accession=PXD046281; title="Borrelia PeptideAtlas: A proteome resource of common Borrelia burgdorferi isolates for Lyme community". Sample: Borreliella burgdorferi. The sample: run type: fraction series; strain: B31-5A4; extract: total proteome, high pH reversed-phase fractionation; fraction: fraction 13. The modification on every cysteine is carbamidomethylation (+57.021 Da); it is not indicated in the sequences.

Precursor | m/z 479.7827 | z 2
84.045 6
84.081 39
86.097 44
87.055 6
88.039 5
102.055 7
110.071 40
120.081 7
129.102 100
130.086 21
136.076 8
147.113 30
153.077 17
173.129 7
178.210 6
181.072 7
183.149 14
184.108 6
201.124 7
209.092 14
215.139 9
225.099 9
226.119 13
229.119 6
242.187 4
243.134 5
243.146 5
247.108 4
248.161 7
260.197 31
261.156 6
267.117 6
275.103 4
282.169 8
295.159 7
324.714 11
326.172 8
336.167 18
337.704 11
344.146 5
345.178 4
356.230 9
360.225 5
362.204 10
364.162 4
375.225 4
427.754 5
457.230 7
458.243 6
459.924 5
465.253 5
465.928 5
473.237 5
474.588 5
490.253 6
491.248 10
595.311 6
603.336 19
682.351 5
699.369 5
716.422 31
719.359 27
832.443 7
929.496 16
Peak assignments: 84.081 -> imm K-NH3; 86.097 -> imm L/I; 87.055 -> a1; 129.102 -> y1-H2O; 130.086 -> y1-NH3; 147.113 -> y1; 226.119 -> b2-NH3; 242.187 -> y2-H2O; 243.146 -> b2; 260.197 -> y2; 344.146 -> internal IN[Deamidated]N[Deamidated]; 356.230 -> b3; 375.225 -> y3; 457.230 -> internal IIN[Deamidated]N[Deamidated]; 490.253 -> y4; 603.336 -> y5; 699.369 -> b6; 716.422 -> y6
Proposed peptide: NKIIN[Deamidated]N[Deamidated]IK
Posterior probability: 0.99
PTMs: deamidation on N5 and deamidation on N6 | Formula: C42H75N11O14 | Monoisotopic mass: 957.5495 Da | Explained intensity: 49% | Bonds covered: 6 of 7